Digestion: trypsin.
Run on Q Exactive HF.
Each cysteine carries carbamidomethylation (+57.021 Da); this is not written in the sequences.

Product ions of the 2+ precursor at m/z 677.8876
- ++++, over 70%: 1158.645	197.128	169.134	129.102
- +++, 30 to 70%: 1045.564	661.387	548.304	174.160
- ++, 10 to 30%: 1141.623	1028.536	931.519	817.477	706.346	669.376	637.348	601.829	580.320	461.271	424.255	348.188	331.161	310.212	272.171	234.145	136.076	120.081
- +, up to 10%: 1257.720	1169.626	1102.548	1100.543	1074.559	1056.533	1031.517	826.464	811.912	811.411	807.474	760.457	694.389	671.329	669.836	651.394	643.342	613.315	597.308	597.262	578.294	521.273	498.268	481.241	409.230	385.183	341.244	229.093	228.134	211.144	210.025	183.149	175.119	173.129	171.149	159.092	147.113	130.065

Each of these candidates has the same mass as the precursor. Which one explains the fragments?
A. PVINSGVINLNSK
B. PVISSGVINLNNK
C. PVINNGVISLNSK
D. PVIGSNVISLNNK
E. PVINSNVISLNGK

The answer is C. Count the b and y ions that match: 11 for A, 6 for B, 17 for C, 6 for D and 8 for E.

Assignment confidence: 0.99
Identified fragments: 197.128 = b2; 169.134 = a2; 1158.645 = y11; 129.102 = y1-H2O; 548.304 = y5; 1045.564 = y10; 661.387 = y6; 817.477 = y8; 931.519 = y9; 310.212 = b3; 348.188 = y3; 669.376 = precursor-NH3++; 234.145 = y2; 424.255 = b4; 461.271 = y4; 1141.623 = y11-NH3; 1028.536 = y10-NH3; 331.161 = y3-NH3; 1257.720 = y12; 147.113 = y1; 578.294 = b6-NH3; 760.457 = y7; 385.183 = internal-NNGV; 807.474 = b8; 694.389 = b7; 228.134 = internal-IN; 521.273 = b5-NH3; 229.093 = internal-NN